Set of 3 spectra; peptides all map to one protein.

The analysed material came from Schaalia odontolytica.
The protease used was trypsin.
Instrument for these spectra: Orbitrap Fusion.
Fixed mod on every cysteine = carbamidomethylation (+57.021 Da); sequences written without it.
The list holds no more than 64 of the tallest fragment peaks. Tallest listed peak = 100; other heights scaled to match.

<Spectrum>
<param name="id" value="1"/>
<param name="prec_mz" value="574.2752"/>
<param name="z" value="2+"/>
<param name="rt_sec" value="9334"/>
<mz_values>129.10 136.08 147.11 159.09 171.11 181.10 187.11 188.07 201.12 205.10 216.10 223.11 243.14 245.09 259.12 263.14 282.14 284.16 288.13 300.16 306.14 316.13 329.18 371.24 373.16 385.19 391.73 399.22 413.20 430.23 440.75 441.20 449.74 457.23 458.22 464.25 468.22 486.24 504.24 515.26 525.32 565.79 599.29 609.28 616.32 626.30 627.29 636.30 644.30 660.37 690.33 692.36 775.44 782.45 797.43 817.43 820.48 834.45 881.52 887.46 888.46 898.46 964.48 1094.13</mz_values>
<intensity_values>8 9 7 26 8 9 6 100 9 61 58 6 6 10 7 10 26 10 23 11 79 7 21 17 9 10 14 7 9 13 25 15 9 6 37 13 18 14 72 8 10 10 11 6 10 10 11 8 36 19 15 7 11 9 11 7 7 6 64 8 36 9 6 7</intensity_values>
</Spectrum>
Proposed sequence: TNIEWPTTW
Probability correct: 0.99
Fragment annotation:
ion	m/z
y2	306.14
y4	504.24
y1	205.10
b2	216.10
b4	458.22
b5	644.30
Imm-W	159.09
int. PTT-H2O	282.14
y2-H2O	288.13
b3	329.18
b4-NH3	441.20
y4-H2O	486.24
a4	430.23
int. PTT	300.16
int. WPT	385.19
int. EW	316.13
int. IE	243.14

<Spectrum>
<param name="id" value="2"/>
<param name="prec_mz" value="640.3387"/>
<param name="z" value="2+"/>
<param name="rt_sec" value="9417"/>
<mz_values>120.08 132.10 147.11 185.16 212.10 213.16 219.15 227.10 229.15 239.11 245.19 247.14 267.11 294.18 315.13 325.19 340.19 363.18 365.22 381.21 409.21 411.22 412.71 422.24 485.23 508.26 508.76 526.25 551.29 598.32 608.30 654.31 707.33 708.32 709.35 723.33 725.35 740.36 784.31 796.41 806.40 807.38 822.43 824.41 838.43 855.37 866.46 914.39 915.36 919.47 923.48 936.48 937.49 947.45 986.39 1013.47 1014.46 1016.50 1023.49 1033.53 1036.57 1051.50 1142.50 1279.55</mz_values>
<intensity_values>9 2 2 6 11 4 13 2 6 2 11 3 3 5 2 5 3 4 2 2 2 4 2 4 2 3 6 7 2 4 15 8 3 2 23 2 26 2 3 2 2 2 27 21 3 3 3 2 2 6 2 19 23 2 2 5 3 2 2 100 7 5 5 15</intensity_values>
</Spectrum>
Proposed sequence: FVPNLTGEGAFK
Probability correct: 0.99
Fragment annotation:
ion	m/z
y10	1033.53
y8	822.43
y7	709.35
y9	936.48
y6	608.30
a2	219.15
int. PN	212.10
Imm-F	120.08
y10-NH3++	508.76
y2	294.18
int. PNL	325.19
y4	422.24
b2	247.14
y1	147.11
y10-NH3	1016.50
int. GEGA	315.13
y3	365.22

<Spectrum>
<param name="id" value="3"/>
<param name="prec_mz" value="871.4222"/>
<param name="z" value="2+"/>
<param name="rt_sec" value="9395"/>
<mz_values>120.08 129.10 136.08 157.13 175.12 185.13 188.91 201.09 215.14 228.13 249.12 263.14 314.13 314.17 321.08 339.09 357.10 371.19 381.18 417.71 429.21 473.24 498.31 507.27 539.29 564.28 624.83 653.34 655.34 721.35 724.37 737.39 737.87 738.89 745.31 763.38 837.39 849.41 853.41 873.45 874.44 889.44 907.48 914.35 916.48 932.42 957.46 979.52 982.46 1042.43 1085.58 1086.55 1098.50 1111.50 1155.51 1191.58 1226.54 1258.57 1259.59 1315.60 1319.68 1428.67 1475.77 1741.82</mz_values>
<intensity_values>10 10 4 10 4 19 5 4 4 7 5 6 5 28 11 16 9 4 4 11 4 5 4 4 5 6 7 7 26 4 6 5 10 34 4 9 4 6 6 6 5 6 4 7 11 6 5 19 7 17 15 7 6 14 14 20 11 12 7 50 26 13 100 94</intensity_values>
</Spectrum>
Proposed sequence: LAELGFEEEAGGHGAIAA
Probability correct: 0.99
Fragment annotation:
ion	m/z
y14	1315.60
b3	314.17
b2	185.13
y12	1111.50
y15	1428.67
y13	1258.57
Imm-F	120.08
a2	157.13
y11	982.46
y8	653.34
y9	724.37
y10	853.41
b8	889.44
y6	539.29
int. AELG	371.19

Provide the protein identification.
L-fucose isomerase (fucI, A0A0V8S0E9).

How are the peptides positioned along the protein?
LAELGFEEEAGGHGAIAA (277-294), TNIEWPTTW (491-499), FVPNLTGEGAFK (500-511).

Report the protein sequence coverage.
A total of 39 of 587 residues (7%).